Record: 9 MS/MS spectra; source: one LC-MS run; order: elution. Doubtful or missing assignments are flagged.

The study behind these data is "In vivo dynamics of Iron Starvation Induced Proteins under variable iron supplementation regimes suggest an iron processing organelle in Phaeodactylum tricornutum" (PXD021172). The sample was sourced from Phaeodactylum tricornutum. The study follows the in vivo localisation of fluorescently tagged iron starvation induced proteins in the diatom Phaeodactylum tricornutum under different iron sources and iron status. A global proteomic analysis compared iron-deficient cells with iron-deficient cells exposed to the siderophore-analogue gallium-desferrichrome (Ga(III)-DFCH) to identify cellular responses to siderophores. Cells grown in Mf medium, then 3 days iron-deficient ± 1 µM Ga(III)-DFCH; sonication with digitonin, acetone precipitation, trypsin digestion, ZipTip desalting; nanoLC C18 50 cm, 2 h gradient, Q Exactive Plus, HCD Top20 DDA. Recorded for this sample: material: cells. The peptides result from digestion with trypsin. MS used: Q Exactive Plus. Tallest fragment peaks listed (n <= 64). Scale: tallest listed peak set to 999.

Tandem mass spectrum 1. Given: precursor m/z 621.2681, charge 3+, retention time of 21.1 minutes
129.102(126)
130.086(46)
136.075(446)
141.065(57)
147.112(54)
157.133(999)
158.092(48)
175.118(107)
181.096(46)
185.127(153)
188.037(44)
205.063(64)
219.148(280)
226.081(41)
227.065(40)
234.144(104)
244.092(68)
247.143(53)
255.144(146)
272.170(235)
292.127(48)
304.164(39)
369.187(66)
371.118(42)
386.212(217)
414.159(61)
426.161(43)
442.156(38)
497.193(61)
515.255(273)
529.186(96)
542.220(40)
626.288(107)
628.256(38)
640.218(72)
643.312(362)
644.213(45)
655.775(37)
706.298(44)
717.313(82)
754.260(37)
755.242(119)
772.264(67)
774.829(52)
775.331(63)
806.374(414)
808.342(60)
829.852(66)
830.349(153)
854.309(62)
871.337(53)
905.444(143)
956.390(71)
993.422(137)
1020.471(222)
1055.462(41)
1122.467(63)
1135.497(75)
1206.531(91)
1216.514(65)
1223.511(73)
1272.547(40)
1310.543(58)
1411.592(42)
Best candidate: VFGM[+15.9949]TSTEGYDH[+57.0215]TESK, probability 35%; else VFGM[+15.9949]TSTEGYDHTE[+57.0215]SK, probability 15%; else VFGM[+15.9949]TSTEGYD[+57.0215]HTESK, probability 15%
Identified fragments (best match):
m/z 129.10: y1-H2O
m/z 130.09: y1-NH3
m/z 136.08: imm Y
m/z 147.11: y1
m/z 219.15: a2
m/z 234.14: y2
m/z 247.14: b2
m/z 304.16: b3
m/z 655.78: y11 2+
m/z 706.30: y12 2+
m/z 993.42: y8
m/z 1122.47: y9
m/z 1223.51: y10
m/z 1310.54: y11
m/z 1411.59: y12

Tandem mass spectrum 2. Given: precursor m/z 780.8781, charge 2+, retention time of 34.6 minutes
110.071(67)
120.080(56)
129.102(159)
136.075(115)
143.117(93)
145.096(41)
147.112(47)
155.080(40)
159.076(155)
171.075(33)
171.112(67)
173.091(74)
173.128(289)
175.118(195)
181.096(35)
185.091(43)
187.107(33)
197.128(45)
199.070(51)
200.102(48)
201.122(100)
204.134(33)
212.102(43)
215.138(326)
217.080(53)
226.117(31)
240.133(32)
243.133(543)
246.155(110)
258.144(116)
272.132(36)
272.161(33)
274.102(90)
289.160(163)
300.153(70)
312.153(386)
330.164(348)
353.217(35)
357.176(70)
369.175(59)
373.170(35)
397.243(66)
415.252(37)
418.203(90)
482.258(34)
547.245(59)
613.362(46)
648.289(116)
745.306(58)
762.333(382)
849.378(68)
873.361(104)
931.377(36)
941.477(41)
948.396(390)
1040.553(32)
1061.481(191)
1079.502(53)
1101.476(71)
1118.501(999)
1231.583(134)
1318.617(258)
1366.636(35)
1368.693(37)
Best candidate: LESIGLE[+57.0215]NTEENR, probability 90%
Error: -0.7 ppm | Protein match: fructose-bisphosphate aldolase (PTTT1_LOCUS32960, A0A8J9X6Q1) | Residues the ladder does not order: L1-E2
Identified fragments:
m/z 143.12: internal IG-CO
m/z 171.11: internal IG
m/z 173.13: internal SI-CO
m/z 175.12: y1
m/z 199.07: internal ES-H2O
m/z 201.12: internal SI
m/z 215.14: a2
m/z 217.08: internal ES
m/z 240.13: internal SIG-H2O
m/z 243.13: b2
m/z 258.14: internal SIG
m/z 272.13: y2-NH3
m/z 272.16: internal LE[+57.0215]-CO
m/z 289.16: y2
m/z 300.15: internal LE[+57.0215]
m/z 312.15: b3-H2O
m/z 330.16: b3
m/z 357.18: internal GLE[+57.0215]
m/z 418.20: y3
m/z 482.26: b5-H2O
m/z 547.25: y4
m/z 648.29: y5
m/z 745.31: y6-NH3
m/z 762.33: y6
m/z 931.38: y7-NH3
m/z 948.40: y7
m/z 1061.48: y8
m/z 1101.48: y9-NH3
m/z 1118.50: y9
m/z 1231.58: y10
m/z 1318.62: y11

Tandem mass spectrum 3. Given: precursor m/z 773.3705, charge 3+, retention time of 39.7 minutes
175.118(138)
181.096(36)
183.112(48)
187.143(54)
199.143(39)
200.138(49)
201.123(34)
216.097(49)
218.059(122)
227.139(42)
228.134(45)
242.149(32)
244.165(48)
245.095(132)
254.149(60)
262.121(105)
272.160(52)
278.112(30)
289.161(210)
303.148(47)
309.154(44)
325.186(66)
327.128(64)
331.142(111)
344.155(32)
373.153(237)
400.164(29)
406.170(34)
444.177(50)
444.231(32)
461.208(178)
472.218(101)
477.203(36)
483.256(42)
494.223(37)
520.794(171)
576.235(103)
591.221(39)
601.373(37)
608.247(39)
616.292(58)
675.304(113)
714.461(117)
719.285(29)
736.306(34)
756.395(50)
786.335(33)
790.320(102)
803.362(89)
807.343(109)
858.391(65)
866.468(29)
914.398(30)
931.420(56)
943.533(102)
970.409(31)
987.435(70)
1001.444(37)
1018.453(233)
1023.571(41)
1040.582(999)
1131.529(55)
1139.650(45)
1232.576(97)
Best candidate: [+57.0215]-LTASADNQEVTISQQVDGDNR, probability 70%
Identified fragments:
m/z 175.12: y1
m/z 244.17: a2
m/z 254.15: b2-H2O
m/z 272.16: b2
m/z 289.16: y2
m/z 325.19: b3-H2O
m/z 344.16: internal SQQ
m/z 461.21: y4
m/z 483.26: b5-H2O
m/z 576.24: y5
m/z 616.29: b6
m/z 675.30: y6
m/z 786.34: y7-NH3
m/z 803.36: y7
m/z 858.39: b8
m/z 914.40: y8-NH3
m/z 931.42: y8
m/z 970.41: b9-NH3
m/z 987.44: b9
m/z 1018.45: y9
m/z 1131.53: y10
m/z 1232.58: y11

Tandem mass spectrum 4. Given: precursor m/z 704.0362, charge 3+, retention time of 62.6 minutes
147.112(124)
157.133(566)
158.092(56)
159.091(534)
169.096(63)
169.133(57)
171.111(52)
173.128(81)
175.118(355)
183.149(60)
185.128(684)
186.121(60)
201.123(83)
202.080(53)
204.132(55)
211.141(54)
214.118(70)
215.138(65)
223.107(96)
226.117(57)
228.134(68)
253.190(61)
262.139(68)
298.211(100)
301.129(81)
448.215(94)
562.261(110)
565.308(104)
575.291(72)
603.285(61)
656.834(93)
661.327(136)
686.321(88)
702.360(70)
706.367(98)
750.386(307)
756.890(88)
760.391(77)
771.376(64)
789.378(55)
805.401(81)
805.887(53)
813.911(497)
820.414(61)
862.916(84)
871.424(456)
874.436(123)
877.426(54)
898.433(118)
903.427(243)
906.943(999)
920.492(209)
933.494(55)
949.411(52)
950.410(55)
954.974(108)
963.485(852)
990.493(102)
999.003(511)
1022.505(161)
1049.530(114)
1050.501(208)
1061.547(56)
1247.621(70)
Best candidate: no reliable match

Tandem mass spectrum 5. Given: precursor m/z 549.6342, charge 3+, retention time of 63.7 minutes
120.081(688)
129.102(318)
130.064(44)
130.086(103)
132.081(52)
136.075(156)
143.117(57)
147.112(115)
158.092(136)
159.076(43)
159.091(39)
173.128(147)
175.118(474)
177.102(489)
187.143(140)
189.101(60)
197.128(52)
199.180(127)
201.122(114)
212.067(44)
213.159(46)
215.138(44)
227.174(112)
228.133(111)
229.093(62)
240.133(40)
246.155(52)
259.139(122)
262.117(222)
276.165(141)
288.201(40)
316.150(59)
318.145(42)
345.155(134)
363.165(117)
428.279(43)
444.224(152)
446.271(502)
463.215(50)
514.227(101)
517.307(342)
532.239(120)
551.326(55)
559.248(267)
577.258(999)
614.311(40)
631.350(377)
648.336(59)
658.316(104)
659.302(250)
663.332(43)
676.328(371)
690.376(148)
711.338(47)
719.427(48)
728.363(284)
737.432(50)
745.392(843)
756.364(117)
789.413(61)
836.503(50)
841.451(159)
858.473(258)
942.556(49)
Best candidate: [+57.0215]-FGTVDVLINNAGITR, probability 65%
Identified fragments:
m/z 120.08: imm F
m/z 158.09: y1-NH3
m/z 159.08: internal GT
m/z 173.13: internal TV-CO
m/z 175.12: y1
m/z 177.10: a1
m/z 187.14: internal IT-CO
m/z 197.13: internal IT-H2O
m/z 199.18: internal LI-CO
m/z 201.12: internal TV
m/z 213.16: internal VL
m/z 215.14: internal IT
m/z 227.17: internal LI
m/z 228.13: internal IN
m/z 229.09: internal NN
m/z 259.14: y2-NH3
m/z 262.12: b2
m/z 276.17: y2
m/z 316.15: internal TVD
m/z 345.16: b3-H2O
m/z 363.17: b3
m/z 444.22: b4-H2O
m/z 446.27: y4
m/z 517.31: y5
m/z 559.25: b5-H2O
m/z 577.26: b5
m/z 631.35: y6
m/z 648.34: a6
m/z 658.32: b6-H2O
m/z 676.33: b6
m/z 728.36: y7-NH3
m/z 745.39: y7
m/z 789.41: b7
m/z 841.45: y8-NH3
m/z 858.47: y8

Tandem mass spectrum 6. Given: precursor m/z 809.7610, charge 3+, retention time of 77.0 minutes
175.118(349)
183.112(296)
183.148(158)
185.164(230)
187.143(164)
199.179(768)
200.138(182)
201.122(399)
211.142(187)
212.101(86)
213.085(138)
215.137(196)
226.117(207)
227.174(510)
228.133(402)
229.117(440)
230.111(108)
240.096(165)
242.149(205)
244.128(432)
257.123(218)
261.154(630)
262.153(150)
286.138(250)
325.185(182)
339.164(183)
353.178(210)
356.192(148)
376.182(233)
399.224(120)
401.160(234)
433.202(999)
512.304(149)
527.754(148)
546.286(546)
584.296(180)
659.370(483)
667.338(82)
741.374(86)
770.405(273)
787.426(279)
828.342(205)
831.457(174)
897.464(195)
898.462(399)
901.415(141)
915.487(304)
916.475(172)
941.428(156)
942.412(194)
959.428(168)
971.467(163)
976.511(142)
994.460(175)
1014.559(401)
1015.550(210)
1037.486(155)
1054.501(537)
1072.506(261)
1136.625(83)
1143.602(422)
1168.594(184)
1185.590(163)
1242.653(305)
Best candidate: IILD[+57.0215]DNTETIVEVQQLLGDNK, probability 60%; else IILDD[+57.0215]NTETIVEVQQLLGDNK, probability 10%
Identified fragments (best match):
m/z 187.14: internal TI-CO
m/z 199.18: a2
m/z 200.14: internal VQ-CO
m/z 201.12: internal VE-CO
m/z 215.14: internal TI
m/z 227.17: b2
m/z 228.13: internal VQ
m/z 229.12: internal VE
m/z 242.15: internal QL
m/z 244.13: y2-NH3
m/z 257.12: internal QQ
m/z 261.15: y2
m/z 286.14: internal LD[+57.0215]
m/z 356.19: internal VQQ
m/z 376.18: y3
m/z 399.22: internal ILD[+57.0215]
m/z 433.20: y4
m/z 512.30: b4
m/z 546.29: y5
m/z 659.37: y6
m/z 741.37: b6
m/z 770.41: y7-NH3
m/z 787.43: y7
m/z 897.46: y8-H2O
m/z 898.46: y8-NH3
m/z 915.49: y8
m/z 971.47: b8
m/z 1014.56: y9
m/z 1054.50: b9-H2O
m/z 1072.51: b9
m/z 1143.60: y10
m/z 1185.59: b10
m/z 1242.65: y11

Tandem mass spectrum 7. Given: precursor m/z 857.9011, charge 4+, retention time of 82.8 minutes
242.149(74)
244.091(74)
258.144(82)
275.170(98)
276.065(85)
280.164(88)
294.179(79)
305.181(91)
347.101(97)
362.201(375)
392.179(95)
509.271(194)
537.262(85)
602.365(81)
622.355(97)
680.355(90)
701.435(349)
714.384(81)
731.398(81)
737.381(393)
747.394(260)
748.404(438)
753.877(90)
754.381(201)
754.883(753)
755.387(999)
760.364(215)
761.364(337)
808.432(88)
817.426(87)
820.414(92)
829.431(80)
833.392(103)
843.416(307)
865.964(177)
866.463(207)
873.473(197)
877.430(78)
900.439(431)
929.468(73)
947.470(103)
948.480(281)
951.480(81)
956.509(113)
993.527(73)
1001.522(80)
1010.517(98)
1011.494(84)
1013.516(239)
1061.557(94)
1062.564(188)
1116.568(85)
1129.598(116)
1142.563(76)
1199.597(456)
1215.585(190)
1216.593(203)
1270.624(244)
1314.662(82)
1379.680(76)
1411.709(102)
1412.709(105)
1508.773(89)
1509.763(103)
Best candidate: unassigned

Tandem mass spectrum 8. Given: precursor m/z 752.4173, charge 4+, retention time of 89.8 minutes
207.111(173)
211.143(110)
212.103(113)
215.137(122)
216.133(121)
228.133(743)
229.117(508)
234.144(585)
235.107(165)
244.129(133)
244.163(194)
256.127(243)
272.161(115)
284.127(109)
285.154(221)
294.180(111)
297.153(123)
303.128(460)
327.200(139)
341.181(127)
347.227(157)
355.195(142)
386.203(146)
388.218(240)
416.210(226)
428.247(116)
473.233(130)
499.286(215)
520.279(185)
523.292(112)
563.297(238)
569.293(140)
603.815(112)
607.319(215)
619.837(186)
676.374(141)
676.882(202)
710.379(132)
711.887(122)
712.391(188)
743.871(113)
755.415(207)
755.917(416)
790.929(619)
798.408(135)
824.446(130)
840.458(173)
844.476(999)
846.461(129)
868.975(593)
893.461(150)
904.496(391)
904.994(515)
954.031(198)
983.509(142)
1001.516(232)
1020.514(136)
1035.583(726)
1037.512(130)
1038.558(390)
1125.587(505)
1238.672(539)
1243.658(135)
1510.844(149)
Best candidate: STNIGISLASGVVAGVASAIISH[+57.0215]PADTLLSK, probability 90%
Error: +0.1 ppm | Protein match: Mitochondrial phosphate carrier protein (PTTT1_LOCUS47326, A0A8J9SF90) | Residues the ladder does not order: S1-N3, I6-G11, P24-L28, S30-K31
Identified fragments:
m/z 215.14: internal TL
m/z 216.13: y2-H2O
m/z 228.13: internal NI
m/z 234.14: y2
m/z 244.13: internal SGV
m/z 272.16: internal SLA
m/z 285.15: internal NIG
m/z 303.13: b3
m/z 327.20: internal GVVA
m/z 347.23: y3
m/z 386.20: internal TNIG
m/z 388.22: a4
m/z 416.21: b4
m/z 473.23: b5
m/z 563.30: y10 2+
m/z 569.29: b6-NH3
m/z 619.84: y11 2+
m/z 676.37: y12 2+
m/z 676.88: y28 4+
m/z 711.89: y13 2+
m/z 712.39: y13 2+ M+1
m/z 755.42: y14 2+
m/z 790.93: y15 2+
m/z 840.46: y16 2+
m/z 844.48: y8
m/z 868.98: y17 2+
m/z 904.50: y18 2+
m/z 904.99: y18 2+ M+1
m/z 954.03: y19 2+
m/z 983.51: b11-H2O
m/z 1001.52: b11
m/z 1038.56: y9
m/z 1125.59: y10
m/z 1238.67: y11

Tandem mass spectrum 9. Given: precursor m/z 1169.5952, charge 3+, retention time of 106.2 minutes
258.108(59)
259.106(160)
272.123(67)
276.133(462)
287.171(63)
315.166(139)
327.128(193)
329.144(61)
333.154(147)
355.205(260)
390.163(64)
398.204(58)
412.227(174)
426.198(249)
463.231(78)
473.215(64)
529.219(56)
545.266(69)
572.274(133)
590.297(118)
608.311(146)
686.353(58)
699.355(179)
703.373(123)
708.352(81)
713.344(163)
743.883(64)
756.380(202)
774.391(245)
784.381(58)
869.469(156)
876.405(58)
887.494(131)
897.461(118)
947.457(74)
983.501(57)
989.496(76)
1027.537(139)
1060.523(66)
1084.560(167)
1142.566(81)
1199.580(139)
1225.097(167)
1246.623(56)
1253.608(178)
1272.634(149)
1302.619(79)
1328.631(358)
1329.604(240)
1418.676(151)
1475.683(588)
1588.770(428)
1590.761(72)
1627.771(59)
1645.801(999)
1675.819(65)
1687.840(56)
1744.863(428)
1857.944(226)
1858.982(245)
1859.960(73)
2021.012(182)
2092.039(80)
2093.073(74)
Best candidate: FQGSAVLALQEAAEAYLVGLFEDTNLC[+57.0215]AIH[+57.0215]AK, probability 70%
Identified fragments:
m/z 258.11: internal QE
m/z 259.11: b2-NH3
m/z 272.12: internal EAA
m/z 276.13: b2
m/z 315.17: internal GSAV
m/z 329.14: internal QEA
m/z 333.15: b3
m/z 412.23: y3
m/z 473.22: b5-H2O
m/z 572.27: b6-H2O
m/z 590.30: b6
m/z 686.35: b7-NH3
m/z 703.37: b7
m/z 756.38: y6
m/z 869.47: y7
m/z 887.49: b9
m/z 983.50: y8
m/z 1084.56: y9
m/z 1199.58: y10
m/z 1246.62: y22 2+
m/z 1328.63: y11
m/z 1475.68: y12
m/z 1588.77: y13
m/z 1627.77: y14-H2O
m/z 1645.80: y14
m/z 1744.86: y15
m/z 1857.94: y16
m/z 2021.01: y17
m/z 2092.04: y18